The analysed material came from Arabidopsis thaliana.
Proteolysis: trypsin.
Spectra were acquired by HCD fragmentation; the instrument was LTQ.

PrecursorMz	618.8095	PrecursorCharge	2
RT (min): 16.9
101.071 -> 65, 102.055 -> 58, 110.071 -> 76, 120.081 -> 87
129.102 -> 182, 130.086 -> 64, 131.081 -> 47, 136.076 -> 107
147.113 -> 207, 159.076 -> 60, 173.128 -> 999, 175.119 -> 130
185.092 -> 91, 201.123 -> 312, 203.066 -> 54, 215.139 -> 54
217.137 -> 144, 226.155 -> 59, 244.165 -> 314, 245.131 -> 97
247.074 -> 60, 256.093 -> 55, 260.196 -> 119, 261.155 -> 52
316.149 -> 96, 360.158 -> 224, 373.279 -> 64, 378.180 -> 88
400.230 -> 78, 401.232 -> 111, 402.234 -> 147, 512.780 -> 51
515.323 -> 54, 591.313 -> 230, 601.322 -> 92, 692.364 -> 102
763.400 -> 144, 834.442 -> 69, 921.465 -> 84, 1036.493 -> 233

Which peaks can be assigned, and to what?
y1 (147.113), y2 (244.165), y5 (591.313), y6 (692.364), y7 (763.400), y9 (921.465), y10 (1036.493), b2 (201.123), b3 (316.149), y1-H2O (129.102), y1-NH3 (130.086), y2-H2O (226.155), a2 (173.128), SA-CO internal (131.081), SA internal (159.076), PS internal (185.092), DS internal (203.066), imm Y (136.076)

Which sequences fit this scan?
SIDSAATPSYPK
How sure: confident, 99%

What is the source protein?
ACT domain-containing protein ACR12 (ACR12, Q9LZ23), residues 73 to 84 (other genes whose proteins hold it: 2).

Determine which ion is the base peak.
The annotation at m/z 173.128 is a2, which stands for the first 2 residues (SI), charge 1+, minus CO.

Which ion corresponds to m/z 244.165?
m/z 244.165 is assigned as y2, that is, the last 2 residues (PK), charge 1+.